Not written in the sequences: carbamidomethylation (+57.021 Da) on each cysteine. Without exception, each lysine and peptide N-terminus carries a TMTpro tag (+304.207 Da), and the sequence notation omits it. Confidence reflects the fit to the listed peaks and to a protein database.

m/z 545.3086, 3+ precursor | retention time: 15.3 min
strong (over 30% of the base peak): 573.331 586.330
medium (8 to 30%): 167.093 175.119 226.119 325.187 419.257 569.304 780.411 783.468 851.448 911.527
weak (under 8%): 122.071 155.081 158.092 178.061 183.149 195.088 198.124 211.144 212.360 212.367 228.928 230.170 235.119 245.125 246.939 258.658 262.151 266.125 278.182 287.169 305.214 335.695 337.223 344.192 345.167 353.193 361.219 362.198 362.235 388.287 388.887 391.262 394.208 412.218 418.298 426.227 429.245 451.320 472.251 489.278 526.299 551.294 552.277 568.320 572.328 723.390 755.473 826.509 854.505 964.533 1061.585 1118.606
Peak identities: y_1 = 175.119, y_2 = 262.151, y_3 = 361.219, y_4 = 489.278, y_5 = 586.330, y_6 = 723.390, y_6 2+ = 362.198, y_7 = 780.411, y_8 = 851.448, y_8 2+ = 426.227, y_9 = 964.533, y_10 = 1061.585, y_11 = 1118.606, b_1 = 362.235, b_2 = 419.257, b_4 = 573.331, b_6 = 783.468, b_7 = 854.505, b_8 = 911.527, y_1-NH3 = 158.092, y_2-NH3 = 245.125, y_3-NH3 = 344.192, y_4-NH3 = 472.251, y_5-H2O = 568.320, y_5-NH3 = 569.304, y_6-H2O 2+ = 353.193, y_11-NH3 2+ = 551.294, a_2 = 391.262, a_6 = 755.473, a_7 = 826.509, GP internal = 155.081, GH-CO internal = 167.093, PL-CO internal = 183.149, GH internal = 195.088, PQ-CO internal = 198.124, PL internal = 211.144, PQ internal = 226.119, HP internal = 235.119, AGH internal = 266.125, PQV internal = 325.187, PQVS internal = 412.218, tag ion = 305.214
Putative IDs:
- GGPGPLAGHPQVSR [high, 99%]
Molecular formula: C65[13C]7H117N21[15N]2O20
Theoretical neutral mass: 1632.9021 Da
Error: +1.2 ppm
Share of listed intensity explained: 86%
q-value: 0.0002
Source protein: Protein transport protein Sec31A (Sec31a, Q9Z2Q1)
Protein's organism: Rattus norvegicus
Measured neutral mass: 1632.904 Da

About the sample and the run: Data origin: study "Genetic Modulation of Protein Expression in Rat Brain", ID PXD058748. Organism(s): Rattus norvegicus. Conditions of this sample: material: whole brain. Protease for the digest: trypsin. Precursors were fragmented using HCD; instrument: Orbitrap Fusion.